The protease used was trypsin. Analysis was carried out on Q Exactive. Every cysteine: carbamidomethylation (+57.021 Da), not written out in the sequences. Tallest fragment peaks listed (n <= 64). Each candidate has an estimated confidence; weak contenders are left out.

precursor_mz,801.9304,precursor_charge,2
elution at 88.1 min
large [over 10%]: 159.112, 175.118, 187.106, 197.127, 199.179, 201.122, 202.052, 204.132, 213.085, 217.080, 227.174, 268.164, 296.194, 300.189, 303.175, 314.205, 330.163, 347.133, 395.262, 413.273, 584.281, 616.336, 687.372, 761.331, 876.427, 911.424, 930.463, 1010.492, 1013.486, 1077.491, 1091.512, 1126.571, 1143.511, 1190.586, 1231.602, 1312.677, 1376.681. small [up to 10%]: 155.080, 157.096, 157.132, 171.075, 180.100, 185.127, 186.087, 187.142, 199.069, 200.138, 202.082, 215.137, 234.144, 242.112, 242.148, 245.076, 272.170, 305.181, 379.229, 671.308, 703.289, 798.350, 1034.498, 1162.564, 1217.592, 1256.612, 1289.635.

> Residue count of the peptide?
Peptide length = 15 residues.

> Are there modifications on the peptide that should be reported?
Yes - oxidation on M6.

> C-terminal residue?
That is arginine (R).

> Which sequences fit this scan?
1. IISVLM(+15.99)ENAPGSLSR (confident, 99%)

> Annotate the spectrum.
internal PG 155.080
internal SV-CO 159.112
y1 175.118
internal NA 186.087
internal SV 187.106
a2 199.179
internal IS 201.122
b2 227.174
internal PGS 242.112
b3-H2O 296.194
internal ISV 300.189
b3 314.205
b4-H2O 395.262
b4 413.273
y6 616.336
y7 687.372
y9 930.463
y10 1077.491
y11-CH4SO 1126.571
y11 1190.586
y12 1289.635
y13-CH4SO 1312.677
y13 1376.681

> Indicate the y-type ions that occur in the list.
y1, y6, y7, y9, y10, y11, y12 and y13.